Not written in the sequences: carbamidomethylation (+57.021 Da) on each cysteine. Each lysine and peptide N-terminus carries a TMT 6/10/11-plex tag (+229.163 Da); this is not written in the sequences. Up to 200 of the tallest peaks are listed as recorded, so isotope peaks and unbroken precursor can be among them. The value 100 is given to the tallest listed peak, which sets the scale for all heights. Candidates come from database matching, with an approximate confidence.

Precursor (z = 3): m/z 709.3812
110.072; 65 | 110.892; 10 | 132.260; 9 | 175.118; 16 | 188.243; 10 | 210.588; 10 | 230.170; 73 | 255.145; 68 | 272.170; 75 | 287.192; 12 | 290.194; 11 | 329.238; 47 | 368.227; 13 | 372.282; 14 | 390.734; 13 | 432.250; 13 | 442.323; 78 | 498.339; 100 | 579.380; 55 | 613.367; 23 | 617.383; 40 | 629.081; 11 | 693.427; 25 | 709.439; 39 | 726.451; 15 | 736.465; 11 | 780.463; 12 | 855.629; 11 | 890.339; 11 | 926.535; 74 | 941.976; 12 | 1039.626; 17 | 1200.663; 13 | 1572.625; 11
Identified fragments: immonium H 110.072, y1 175.118, whole tag 230.170, y2-NH3 255.145, y2 272.170, b3++ 290.194, b1 329.238, y3-NH3 368.227, b5++ 390.734, b2 442.323, y4 498.339, b3 579.380, y5 613.367, b4 693.427, y6 726.451, b5 780.463, y8 926.535, y9 1039.626
What it could be: {"VIHNSM[Oxidation]CIAEIDLIPR": 0.99}
Modifications: oxidation on M6
Formula: C89[13C]4H157N24[15N]O27S2
Mass error: -0.4 ppm
Backbone bonds with an ion: 12 of 15
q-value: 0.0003
Protein match: TGF-beta receptor type-1 (TGFBR1, P36897)
Protein positions: 65-80
Order not shown by the fragments: M6-C7, A9-E10

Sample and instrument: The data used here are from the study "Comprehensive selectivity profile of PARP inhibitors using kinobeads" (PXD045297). The sample material stems from Homo sapiens. Experimental condition: material: lysate mix of HEK293, K-562, HepG2 cells and placenta; method: kinobeads pull-down, TMT labelled. The peptides result from digestion with trypsin.